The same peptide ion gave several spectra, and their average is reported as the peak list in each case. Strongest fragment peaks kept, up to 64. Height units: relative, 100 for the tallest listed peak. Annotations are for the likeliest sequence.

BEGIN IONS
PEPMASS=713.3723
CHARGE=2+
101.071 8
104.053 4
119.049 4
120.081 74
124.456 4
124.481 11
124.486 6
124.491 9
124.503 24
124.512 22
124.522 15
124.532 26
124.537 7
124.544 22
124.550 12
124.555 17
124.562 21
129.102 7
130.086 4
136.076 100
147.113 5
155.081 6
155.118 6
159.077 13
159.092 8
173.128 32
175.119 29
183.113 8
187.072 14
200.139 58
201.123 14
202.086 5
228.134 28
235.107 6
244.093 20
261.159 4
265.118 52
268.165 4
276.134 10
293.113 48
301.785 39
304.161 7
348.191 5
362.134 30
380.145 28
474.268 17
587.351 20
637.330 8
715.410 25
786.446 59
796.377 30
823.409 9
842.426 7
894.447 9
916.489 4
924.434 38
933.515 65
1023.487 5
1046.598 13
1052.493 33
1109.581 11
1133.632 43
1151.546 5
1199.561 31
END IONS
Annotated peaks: y(1) = 175.12 | y(2) = 304.16 | y(3) = 474.27 | y(4) = 587.35 | y(5) = 715.41 | y(6) = 786.45 | y(7) = 933.52 | y(8) = 1046.60 | y(9) = 1133.63 | b(2) = 293.11 | b(3) = 380.15 | y(7)-NH3 = 916.49 | b(3)-H2O = 362.13 | a(2) = 265.12 | int. SL-CO = 173.13 | int. SL-H2O = 183.11 | int. SL = 201.12 | int. LF = 261.16 | int. SLF = 348.19 | imm. Q = 101.07 | imm. F = 120.08 | imm. Y = 136.08
Candidate peptides: {"YESLFAQLK[Acetyl]ER": 0.99}
Modified residues: acetylation on K9; Molecular formula: C65H100N16O20; Monoisotopic mass: 1424.7300 Da; Intensity explained: 52%; Protein: Tryptophan synthase alpha chain (trpA, P0A877)

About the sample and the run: Organism(s): Escherichia coli. Fragmentation = HCD.